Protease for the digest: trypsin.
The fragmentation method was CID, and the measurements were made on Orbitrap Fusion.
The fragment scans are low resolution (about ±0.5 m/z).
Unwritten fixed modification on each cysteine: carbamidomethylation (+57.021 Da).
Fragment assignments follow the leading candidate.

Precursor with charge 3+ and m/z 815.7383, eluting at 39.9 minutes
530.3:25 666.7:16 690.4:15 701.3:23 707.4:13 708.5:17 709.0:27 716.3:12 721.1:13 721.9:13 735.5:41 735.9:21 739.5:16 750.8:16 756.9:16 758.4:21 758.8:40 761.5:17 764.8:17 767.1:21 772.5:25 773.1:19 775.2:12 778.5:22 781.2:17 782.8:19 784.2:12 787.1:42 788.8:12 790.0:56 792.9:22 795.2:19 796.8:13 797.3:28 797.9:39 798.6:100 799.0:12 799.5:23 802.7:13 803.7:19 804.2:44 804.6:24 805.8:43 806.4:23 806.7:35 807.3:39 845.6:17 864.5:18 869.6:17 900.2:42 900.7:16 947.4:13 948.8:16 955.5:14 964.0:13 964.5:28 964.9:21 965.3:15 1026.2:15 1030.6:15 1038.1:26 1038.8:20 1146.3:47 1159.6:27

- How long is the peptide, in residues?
  24 residues long.

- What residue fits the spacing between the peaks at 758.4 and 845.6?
  The interval measures 87.2 and matches serine (S), residue mass 87.0.

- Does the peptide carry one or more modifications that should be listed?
  The answer is no.

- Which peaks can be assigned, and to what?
  y(14)^2+ or y(21)^3+: 735.5
y(7): 758.4
y(16)^2+: 807.3
y(8): 845.6
y(17)^2+: 864.5
y(18)^2+: 900.2
y(19)^2+: 964.5
y(20)^2+: 1038.1
y(22)^2+: 1146.3

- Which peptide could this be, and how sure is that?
  GPSEFEANGSHGTDTLSLKGELAK
Estimated confidence: high, 99%

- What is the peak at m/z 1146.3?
  The ion at m/z 1146.3 is y(22)^2+, corresponding to the last 22 residues (SEFEANGSHGTDTLSLKGELAK), charge 2+.

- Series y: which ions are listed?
  y7, y8, y16, y17, y18, y19, y20 and y22.

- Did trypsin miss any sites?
  The number of missed sites is 1: after K19.

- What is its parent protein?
  (thale cress) hypothetical protein (AT9943_LOCUS22579, A0A7G2FHF4), residues 354 to 377 (not unique: other genes encoding it, 3).